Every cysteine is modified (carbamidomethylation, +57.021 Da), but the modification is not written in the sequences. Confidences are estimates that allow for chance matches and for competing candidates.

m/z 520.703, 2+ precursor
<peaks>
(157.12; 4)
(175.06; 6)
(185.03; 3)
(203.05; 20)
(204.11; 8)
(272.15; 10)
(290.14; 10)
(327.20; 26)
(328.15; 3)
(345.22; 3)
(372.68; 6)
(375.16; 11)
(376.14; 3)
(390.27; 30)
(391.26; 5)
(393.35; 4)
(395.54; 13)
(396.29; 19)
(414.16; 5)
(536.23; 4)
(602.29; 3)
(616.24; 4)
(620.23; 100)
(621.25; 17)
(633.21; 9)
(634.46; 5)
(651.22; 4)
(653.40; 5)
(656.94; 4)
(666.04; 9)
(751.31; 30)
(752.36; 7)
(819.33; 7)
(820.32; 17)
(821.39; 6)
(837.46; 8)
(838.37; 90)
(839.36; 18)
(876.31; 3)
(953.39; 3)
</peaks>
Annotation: 204.11: y2+ +GK; 390.27: y3+ +W; 620.23: y5+ +DD; 751.31: y6+ +M; 838.37: y7+ +S; 953.39: y8+ +D; 203.05: b2+ +SD; 290.14: b3+ +S; 536.23: b5+ +MD; 651.22: b6+ +D; 837.46: b7+ +W; 602.29: y5-H2O+; 820.32: y7-H2O+; 185.03: b2-H2O+; 272.15: b3-H2O+; 633.21: b6-H2O+; 819.33: b7-H2O+; 876.31: b8-H2O+; 175.06: a2+; 391.26: y3+ 13C; 621.25: y5+ 13C; 752.36: y6+ 13C; 839.36: y7+ 13C
Candidate peptides:
1. SDSMDDWGK, probability 0.99
Modifications: none; Elemental formula: C42H61N11O18S; Calculated mass: 1039.3917 Da; Cleavages seen: 7 of 8; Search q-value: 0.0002; From protein: Methyl-accepting chemotaxis protein (mcpA, Q6URH8); Residues: 476-484; Species: Bdellovibrio bacteriovorus; Neutral mass: 1039.391 Da

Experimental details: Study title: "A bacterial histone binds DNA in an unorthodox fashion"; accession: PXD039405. The sample: organism: Bdellovibrio bacteriovorus; material: cells; extract: sucrose gradient top fraction (soluble cytosolic proteins); method: LTQ Orbitrap Velos, CID, 120 min stepped gradient. The enzyme used for digestion was trypsin. Tandem mass spectra were obtained by CID. MS2 resolution: low (0.5 m/z tolerance).